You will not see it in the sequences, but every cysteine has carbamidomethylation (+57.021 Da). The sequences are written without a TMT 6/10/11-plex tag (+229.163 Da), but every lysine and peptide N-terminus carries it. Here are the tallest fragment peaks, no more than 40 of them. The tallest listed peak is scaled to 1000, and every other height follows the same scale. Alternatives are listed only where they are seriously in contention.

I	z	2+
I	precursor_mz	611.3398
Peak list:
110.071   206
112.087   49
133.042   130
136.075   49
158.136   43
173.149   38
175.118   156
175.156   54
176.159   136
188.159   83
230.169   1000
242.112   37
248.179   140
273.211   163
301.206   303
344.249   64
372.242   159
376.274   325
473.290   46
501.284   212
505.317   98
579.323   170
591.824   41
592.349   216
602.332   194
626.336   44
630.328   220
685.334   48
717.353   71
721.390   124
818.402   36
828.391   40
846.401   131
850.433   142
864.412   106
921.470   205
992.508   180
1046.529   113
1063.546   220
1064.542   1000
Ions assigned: 376.274 -> y1+, 505.317 -> y2+, 592.349 -> y3+, 721.390 -> y4+, 850.433 -> y5+, 921.470 -> y6+, 301.206 -> b1+, 372.242 -> b2+, 501.284 -> b3+, 630.328 -> b4+, 717.353 -> b5+, 846.401 -> b6+, 828.391 -> b6-H2O+, 273.211 -> a1+, 344.249 -> a2+, 473.290 -> a3+, 818.402 -> a6+, 602.332 -> precursor-H2O++, 230.169 -> intact tag
Interpretation: AAEESEK (secure, 99%)
Formula: C46[13C]8H90N10[15N]2O19 | Calculated mass: 1220.6654 Da | Matched intensity: 55% | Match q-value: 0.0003 | Source protein: Microtubule-actin cross-linking factor 1 (NEMVEDRAFT_v1g189121, A7SF35) | Protein positions: 596-602 | Measured neutral mass: 1220.665 Da | Order taken from the database: none

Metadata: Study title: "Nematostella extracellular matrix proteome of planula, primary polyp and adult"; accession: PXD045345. The sample is from Nematostella vectensis. Recorded for this sample: material: decellularized mesoglea (extracellular matrix). Digest: trypsin. The instrument in this experiment was Q Exactive.